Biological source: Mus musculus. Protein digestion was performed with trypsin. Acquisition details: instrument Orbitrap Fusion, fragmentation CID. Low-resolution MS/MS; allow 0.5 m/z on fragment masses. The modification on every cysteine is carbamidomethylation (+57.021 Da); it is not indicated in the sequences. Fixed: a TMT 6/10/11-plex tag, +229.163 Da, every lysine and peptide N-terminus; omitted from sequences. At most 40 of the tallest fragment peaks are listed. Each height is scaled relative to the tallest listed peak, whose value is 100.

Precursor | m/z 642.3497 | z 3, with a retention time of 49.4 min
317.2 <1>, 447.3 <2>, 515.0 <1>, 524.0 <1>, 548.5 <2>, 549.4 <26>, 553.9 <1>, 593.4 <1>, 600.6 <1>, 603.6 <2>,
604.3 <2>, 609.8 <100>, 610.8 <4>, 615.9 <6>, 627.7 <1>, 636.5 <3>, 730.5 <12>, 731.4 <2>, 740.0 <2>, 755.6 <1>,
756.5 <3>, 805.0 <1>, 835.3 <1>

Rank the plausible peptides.
* SPGEAKS[+79.9663]PGEAK (99%)

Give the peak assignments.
[(549.4, "b7-H3PO4++"), (609.8, "prec-H3PO4+++"), (636.5, "prec-H2O+++"), (730.5, "y5"), (731.4, "y5 13C"), (740.0, "b10++")]

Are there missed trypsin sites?
The chain stayed uncut after K6, which makes 1.

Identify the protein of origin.
Neurofilament heavy polypeptide (Nefh, P19246), residues 523 to 534.

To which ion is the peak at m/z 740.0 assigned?
m/z 740.0 is identified as b10++, representing the first 10 residues (SPGEAKSPGE), charge 2+.

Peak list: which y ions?
y5.